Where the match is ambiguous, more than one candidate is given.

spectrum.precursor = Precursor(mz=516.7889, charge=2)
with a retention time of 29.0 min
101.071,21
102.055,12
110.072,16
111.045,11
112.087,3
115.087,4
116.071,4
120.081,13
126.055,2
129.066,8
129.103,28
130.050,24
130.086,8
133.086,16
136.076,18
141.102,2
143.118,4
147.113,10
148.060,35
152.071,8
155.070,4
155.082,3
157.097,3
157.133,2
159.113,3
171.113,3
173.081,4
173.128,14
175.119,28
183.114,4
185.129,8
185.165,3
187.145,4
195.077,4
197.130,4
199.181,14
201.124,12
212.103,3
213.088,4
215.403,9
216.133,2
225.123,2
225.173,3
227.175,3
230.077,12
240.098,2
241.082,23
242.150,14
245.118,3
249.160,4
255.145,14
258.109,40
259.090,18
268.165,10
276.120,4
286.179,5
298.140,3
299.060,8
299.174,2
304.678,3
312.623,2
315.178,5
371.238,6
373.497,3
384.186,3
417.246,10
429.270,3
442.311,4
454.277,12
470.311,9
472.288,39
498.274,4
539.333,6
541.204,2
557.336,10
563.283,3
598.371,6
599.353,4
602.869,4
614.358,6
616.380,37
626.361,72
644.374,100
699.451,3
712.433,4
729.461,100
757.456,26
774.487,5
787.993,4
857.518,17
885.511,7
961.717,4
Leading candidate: RLTVSSLQE
Confidence: almost certain, 99%
Runners-up: none found
Modifications: none; Precursor error: +2.1 ppm; Matched intensity: 51%; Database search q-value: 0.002; Taxon: Mus musculus; Precursor neutral mass: 1031.563 Da
Peaks accounted for: y1 at 148.060 | y2 at 276.120 | b3 at 371.238 | b4 at 470.311 | b5 at 557.336 | b6 at 644.374 | b7 at 757.456 | b8 at 885.511 | y1-H2O at 130.050 | y2-H2O at 258.109 | y2-NH3 at 259.090 | b5-H2O at 539.333 | b6-H2O at 626.361 | a4 at 442.311 | a6 at 616.380 | a7 at 729.461 | a8 at 857.518 | immonium Q at 101.071 | immonium E at 102.055 | immonium R-NH3 at 112.087

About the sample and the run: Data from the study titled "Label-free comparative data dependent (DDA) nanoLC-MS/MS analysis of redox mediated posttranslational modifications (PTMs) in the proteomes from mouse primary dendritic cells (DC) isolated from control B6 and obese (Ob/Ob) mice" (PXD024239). Taxonomy: Mus musculus. The study asks whether obesity and type 2 diabetes-like metabolic conditions increase glycation, glycoxidation and carbonylation of proteins in antigen presenting cells. Dendritic cells were isolated from leptin-deficient Ob/Ob mice and age-matched C57BL/6 controls in biological triplicates, and label-free bottom-up proteomics mapped redox-mediated post-translational modifications. The protease here was trypsin. MS instrument: Q Exactive HF.